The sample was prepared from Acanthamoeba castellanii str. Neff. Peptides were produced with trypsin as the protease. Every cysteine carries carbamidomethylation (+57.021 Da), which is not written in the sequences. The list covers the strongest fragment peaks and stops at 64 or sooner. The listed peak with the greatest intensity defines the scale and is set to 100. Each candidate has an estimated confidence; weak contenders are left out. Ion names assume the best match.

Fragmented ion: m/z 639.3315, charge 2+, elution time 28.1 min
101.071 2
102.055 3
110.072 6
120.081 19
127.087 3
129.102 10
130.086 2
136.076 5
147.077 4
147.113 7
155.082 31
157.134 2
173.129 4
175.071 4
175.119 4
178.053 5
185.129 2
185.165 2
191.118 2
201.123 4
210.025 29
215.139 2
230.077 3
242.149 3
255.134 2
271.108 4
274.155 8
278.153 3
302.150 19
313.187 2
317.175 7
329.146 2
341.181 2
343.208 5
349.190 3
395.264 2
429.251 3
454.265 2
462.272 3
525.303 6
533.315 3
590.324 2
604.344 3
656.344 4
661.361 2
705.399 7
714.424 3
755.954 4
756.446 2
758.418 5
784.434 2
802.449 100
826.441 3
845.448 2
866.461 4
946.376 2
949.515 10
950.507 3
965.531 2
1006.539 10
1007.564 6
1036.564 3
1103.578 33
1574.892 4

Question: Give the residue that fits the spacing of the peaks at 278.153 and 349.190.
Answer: The separation is 71.037, consistent with alanine (A) at residue mass 71.037.

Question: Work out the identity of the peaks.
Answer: 120.08 -> immonium F | 127.09 -> int(PG-CO) | 129.10 -> y1-H2O | 130.09 -> y1-NH3 | 147.08 -> a2 | 147.11 -> y1 | 155.08 -> int(PG) | 157.13 -> int(AL-CO) | 175.07 -> b2 | 185.13 -> int(AL) | 278.15 -> y2 | 302.15 -> int(PGF) | 329.15 -> b4 | 341.18 -> int(PTAA) | 349.19 -> y3 | 454.27 -> int(PTAAL) | 462.27 -> y4 | 525.30 -> int(PTAALA) | 533.32 -> y5 | 604.34 -> y6 | 705.40 -> y7 | 784.43 -> y8-H2O | 802.45 -> y8 | 949.52 -> y9 | 1006.54 -> y10

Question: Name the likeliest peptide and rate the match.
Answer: SSPGFPTAALAMK (prob. 99%)

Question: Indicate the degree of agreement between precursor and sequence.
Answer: That is an error of -0.1 ppm, since the calculated m/z is 639.3316.